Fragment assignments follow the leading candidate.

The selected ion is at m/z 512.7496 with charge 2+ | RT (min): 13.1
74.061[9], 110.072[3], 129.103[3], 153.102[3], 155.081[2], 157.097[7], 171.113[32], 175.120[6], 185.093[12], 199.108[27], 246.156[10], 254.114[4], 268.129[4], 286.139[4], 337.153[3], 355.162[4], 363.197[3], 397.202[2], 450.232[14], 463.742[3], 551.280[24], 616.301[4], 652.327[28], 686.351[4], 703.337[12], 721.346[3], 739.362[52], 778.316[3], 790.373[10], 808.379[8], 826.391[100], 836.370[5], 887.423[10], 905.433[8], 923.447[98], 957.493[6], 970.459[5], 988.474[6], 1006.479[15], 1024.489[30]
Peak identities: a1 74.061, internal-PS-CO 157.097, a2 171.113, y1 175.120, internal-PS 185.093, b2 199.108, b3-H2O 268.129, b3 286.139, b4-H2O 355.162, y3 363.197, y4 450.232, y5 551.280, y6 652.327, y7-H2O 721.346, y7 739.362, y8-H2O 808.379, y8 826.391, y9-H2O 905.433, y9 923.447, p 1024.489
Candidate peptides:
  TPSSTTSSTR: 99%
Modifications: none | Theoretical neutral mass: 1023.4833 Da | Error: +1.3 ppm | Species: Homo sapiens | Measured neutral mass: 1023.485 Da

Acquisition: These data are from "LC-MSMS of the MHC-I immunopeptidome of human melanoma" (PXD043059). The sample was prepared from Homo sapiens. Conditions of this sample: extract: MHC class I immunoprecipitated peptides. These peptides were analyzed without prior protease digestion. The instrument was orbitrap.